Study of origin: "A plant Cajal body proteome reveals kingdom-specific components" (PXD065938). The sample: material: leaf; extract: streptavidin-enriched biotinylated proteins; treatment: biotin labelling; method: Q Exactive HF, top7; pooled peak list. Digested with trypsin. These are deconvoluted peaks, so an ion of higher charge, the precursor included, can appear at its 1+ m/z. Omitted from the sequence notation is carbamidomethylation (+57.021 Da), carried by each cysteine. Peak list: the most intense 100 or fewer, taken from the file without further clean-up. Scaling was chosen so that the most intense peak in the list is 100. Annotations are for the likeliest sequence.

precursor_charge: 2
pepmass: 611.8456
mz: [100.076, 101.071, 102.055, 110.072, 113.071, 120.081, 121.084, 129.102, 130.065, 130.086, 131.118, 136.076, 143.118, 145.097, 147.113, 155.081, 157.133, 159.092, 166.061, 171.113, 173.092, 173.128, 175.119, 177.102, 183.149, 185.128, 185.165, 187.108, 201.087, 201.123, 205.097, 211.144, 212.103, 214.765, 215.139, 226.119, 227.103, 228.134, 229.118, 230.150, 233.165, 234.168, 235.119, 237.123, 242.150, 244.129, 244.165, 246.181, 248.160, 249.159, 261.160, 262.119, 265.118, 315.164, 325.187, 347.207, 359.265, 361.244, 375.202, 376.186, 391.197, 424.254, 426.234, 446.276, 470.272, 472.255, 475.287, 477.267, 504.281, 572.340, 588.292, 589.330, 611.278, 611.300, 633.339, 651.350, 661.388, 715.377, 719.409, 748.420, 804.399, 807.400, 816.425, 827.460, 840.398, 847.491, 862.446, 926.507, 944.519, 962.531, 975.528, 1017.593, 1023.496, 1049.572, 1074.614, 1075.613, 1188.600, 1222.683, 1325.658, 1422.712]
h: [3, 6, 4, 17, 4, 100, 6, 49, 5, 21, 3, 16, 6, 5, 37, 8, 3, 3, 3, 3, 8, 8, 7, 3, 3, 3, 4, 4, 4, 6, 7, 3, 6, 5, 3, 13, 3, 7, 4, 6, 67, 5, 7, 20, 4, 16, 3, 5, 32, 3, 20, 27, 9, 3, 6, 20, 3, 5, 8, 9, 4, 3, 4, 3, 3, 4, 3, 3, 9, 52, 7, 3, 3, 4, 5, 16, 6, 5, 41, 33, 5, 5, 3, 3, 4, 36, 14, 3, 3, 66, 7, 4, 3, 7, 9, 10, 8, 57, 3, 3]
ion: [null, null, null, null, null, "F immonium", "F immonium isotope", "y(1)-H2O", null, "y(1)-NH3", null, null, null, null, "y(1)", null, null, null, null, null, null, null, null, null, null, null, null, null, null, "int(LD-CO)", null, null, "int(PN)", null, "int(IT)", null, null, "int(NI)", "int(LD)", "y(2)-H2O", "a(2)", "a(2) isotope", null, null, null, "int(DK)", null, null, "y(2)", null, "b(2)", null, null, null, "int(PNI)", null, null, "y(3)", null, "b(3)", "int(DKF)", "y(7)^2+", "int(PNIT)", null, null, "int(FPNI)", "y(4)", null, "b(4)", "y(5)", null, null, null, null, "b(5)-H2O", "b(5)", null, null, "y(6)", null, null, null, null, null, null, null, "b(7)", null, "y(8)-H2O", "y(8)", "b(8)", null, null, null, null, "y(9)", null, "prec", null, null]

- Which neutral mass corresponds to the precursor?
  Evaluating 2 × (m/z − 1.00728) gives 1221.677 Da.

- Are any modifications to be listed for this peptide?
  None.

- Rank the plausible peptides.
  FLDKFPNITK
Est. probability: 99%

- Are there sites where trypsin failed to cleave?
  1 found, after K4.

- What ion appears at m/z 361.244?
  That's y(3) at m/z 361.244, in other words the last 3 residues (ITK), charge 1+.

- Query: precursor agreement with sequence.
  The error is +0.7 ppm, given a calculated m/z of 611.8452.